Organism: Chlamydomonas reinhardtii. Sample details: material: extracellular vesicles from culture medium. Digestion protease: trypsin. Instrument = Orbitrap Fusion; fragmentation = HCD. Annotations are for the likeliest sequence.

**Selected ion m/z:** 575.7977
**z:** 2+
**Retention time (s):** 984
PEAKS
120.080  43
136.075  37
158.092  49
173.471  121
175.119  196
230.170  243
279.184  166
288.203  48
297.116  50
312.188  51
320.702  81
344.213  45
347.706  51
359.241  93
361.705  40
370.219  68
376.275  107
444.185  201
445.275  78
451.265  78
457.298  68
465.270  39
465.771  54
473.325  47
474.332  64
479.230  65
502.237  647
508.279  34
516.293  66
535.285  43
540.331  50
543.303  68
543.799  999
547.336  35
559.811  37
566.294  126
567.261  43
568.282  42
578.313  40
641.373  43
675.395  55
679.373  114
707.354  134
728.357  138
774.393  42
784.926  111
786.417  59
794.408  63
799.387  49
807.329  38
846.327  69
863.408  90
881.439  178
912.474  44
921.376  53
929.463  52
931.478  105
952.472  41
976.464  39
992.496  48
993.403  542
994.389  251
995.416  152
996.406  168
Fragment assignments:
y1-NH3 158.092
y1 175.119
cleaved tag 230.170
y2 288.203
y3 359.241
a2 535.285
prec-CH4SO^2+ 543.799
b4-CH4SO 728.357
y6 774.393
b5 863.408
b6-CH4SO 912.474
b6 976.464
Match: (tmt)-M(ox)WNDALR
P(correct): 0.90
PTMs: a TMT 6/10/11-plex tag on the N-terminus and oxidation on M1
Mass error: +0.4 ppm
Matched intensity: 29%
Bonds covered: 4 of 6
Source protein: Intraflagellar transport protein 172 (IFT172, Q5DM57)
Measured neutral mass: 1149.581 Da
Order not shown by the fragments: W2-D4